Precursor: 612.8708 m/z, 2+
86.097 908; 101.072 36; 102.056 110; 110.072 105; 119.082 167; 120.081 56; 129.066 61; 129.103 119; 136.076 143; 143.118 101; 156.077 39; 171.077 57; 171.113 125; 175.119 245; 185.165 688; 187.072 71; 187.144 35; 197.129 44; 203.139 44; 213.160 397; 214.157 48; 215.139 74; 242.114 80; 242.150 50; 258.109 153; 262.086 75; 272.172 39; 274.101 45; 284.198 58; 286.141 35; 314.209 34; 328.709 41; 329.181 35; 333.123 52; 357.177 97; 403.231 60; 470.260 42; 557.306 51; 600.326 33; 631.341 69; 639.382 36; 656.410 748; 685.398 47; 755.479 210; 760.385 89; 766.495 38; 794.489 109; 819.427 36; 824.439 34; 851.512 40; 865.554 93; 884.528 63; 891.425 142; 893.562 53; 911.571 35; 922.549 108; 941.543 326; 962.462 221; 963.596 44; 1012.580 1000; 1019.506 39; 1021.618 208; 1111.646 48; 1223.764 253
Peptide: IVAGEVPATIVR
Estimated confidence: 0.99
Mods: none
Elemental formula: C55H97N15O16
Calculated mass: 1223.7238 Da
Error: +2.7 ppm
Matched intensity: 66%
Cleavages seen: 7 of 11
Neutral mass: 1223.727 Da
Residues the ladder does not order: P7-V11
Ions assigned: 86.097 -> L/I immonium; 101.072 -> internal AG-CO; 102.056 -> E immonium; 129.066 -> internal AG; 143.118 -> internal VA-CO; 171.113 -> internal VA; 175.119 -> y1; 185.165 -> a2; 187.072 -> internal GE; 187.144 -> internal TI-CO; 197.129 -> internal VP; 213.160 -> b2; 215.139 -> internal TI; 258.109 -> internal AGE; 284.198 -> b3; 286.141 -> internal GEV; 314.209 -> internal TIV; 328.709 -> y6 2+; 357.177 -> internal VAGE; 470.260 -> b5; 639.382 -> y6-NH3; 656.410 -> y6; 755.479 -> y7; 884.528 -> y8; 941.543 -> y9; 1012.580 -> y10; 1111.646 -> y11

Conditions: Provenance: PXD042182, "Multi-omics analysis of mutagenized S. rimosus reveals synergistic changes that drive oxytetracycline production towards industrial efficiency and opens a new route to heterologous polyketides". The sample was prepared from Streptomyces rimosus subsp. rimosus. The protease here was trypsin. Recorded on Q Exactive HF. Charge deconvolution was applied to those fragments whose charge was readable.